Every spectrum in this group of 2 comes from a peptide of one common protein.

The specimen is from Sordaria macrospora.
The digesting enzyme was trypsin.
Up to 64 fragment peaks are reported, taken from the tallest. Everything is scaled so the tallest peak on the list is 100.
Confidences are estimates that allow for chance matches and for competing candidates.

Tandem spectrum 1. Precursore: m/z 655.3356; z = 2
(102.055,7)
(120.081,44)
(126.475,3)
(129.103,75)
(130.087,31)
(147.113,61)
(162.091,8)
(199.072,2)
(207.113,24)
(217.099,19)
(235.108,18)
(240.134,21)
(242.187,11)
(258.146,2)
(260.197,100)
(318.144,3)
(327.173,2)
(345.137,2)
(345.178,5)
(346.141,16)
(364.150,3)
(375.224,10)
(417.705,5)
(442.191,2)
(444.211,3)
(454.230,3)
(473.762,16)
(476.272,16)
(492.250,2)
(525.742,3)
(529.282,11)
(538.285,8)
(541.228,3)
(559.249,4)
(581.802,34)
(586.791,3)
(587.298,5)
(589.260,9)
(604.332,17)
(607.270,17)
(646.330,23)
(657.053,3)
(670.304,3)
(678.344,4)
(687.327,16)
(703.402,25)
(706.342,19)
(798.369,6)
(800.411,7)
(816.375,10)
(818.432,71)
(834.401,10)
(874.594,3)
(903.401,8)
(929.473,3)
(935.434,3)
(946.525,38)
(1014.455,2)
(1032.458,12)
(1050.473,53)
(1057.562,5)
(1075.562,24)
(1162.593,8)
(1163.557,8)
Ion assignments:
y1 +K: 147.11
y2 +I: 260.20
y3 +D: 375.22
y4 +T: 476.27
y5 +Q: 604.33
y6 +V: 703.40
y7 +D: 818.43
y8 +K: 946.53
y8^2: 473.76
y9 +E: 1075.56
y9^2: 538.29
y10 +S: 1162.59
y10^2: 581.80
b2 +FS: 235.11
b3 +E: 364.15
b4 +K: 492.25
b5 +D: 607.27
b6 +V: 706.34
b7 +Q: 834.40
b7^2: 417.71
b9 +TD: 1050.47
b9^2: 525.74
b10 +I: 1163.56
y1-18: 129.10
y1-17: 130.09
y2-18: 242.19
y5-17: 587.30
y7-18: 800.41
y9-18: 1057.56
y9-18^2: 529.28
b2-18: 217.10
b3-18: 346.14
b5-18: 589.26
b9-18: 1032.46
a2: 207.11
a6: 678.34
precursor-18^2: 646.33
EK-18 internal: 240.13
EK internal: 258.15
SEK internal: 345.18
DVQT internal: 444.21
immonium E: 102.06
immonium F: 120.08
Possible identities:
  FSEKDVQTDIK [almost certain, 99%]

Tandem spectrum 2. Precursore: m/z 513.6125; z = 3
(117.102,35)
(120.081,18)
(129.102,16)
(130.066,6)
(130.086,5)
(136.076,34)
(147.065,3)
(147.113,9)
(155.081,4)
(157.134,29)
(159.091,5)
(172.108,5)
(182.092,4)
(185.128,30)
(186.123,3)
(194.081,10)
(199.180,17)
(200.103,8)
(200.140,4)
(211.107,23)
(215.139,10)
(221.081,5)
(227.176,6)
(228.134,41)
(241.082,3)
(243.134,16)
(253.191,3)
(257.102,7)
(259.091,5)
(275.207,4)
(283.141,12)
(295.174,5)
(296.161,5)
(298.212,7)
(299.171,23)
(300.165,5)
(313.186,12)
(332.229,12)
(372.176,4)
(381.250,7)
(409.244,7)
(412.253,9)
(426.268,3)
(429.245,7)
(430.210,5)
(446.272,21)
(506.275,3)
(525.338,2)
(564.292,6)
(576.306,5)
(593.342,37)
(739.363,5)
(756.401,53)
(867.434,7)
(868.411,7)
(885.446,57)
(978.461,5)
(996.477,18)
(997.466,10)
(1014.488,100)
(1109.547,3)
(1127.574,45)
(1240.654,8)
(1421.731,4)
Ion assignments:
y1 +K: 147.11
y2 +K: 275.21
y3 +G: 332.23
y4 +N: 446.27
y5 +F: 593.34
y6 +Y: 756.40
y7 +E: 885.45
y8 +E: 1014.49
y9 +I: 1127.57
y9^2: 564.29
y10 +L: 1240.65
b2 +VQ: 228.13
b3 +A: 299.17
b4 +L: 412.25
b5 +I: 525.34
y1-18: 129.10
y1-17: 130.09
y4-17: 429.25
y5-17: 576.31
y7-18: 867.43
y7-17: 868.41
y8-18: 996.48
y8-17: 997.47
y12-18: 1421.73
b2-17: 211.11
a2: 200.14
AL-28 internal: 157.13
QA-28 internal: 172.11
AL internal: 185.13
GK internal: 186.12
LI-28 internal: 199.18
QA internal: 200.10
IE-28 internal: 215.14
LI internal: 227.18
EE-18 internal: 241.08
IE internal: 243.13
EE internal: 259.09
ALI internal: 298.21
NGK internal: 300.17
QAL internal: 313.19
IEE internal: 372.18
QALI internal: 426.27
immonium F: 120.08
immonium Y: 136.08
Possible identities:
  VQALIEEYFNGKK [almost certain, 99%]

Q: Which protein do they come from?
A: Endoplasmic reticulum chaperone BiP (SMACR_06157, A0A8S8ZYZ2).

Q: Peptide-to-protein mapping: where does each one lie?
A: FSEKDVQTDIK (114-124), VQALIEEYFNGKK (381-393).

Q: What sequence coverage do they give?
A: The covered part amounts to 24 of 665 residues (4%).